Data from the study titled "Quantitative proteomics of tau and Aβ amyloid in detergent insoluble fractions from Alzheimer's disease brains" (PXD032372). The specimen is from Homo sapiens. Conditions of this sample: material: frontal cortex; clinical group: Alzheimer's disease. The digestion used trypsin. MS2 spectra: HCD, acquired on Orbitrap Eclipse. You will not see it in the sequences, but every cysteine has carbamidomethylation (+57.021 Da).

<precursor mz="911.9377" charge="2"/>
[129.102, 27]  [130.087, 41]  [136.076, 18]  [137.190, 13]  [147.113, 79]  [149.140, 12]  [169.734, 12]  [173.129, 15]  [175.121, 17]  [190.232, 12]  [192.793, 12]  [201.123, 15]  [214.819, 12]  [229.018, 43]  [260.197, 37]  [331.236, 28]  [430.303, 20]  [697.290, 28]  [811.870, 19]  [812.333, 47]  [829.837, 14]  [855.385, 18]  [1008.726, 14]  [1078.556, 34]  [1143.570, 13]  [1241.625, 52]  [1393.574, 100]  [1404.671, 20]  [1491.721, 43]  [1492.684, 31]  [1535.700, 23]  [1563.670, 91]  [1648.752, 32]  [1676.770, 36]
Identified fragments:
mz,ion
147.113,y1
260.197,y2
331.236,y3
430.303,y4
1078.556,y9
1241.625,y10
1404.671,y11
1491.721,y12
811.870,y13++
855.385,y14++
201.123,b2
1393.574,b11
697.290,b11++
1563.670,b13
1676.770,b14
129.102,y1-H2O
130.087,y1-NH3
173.129,a2
136.076,imm. Y
Putative peptide: LSMSYYFDRDDVALK
Conf.: confident
Elemental formula: C82H123N19O26S
Calculated mass: 1821.8607 Da
Intensity explained: 70%
Bond coverage: 10 of 14
Protein: Ferritin heavy chain (FTH1, P02794)
Species: Homo sapiens
Observed mass: 1821.861 Da
Order not fixed by the main ion series: F7-D11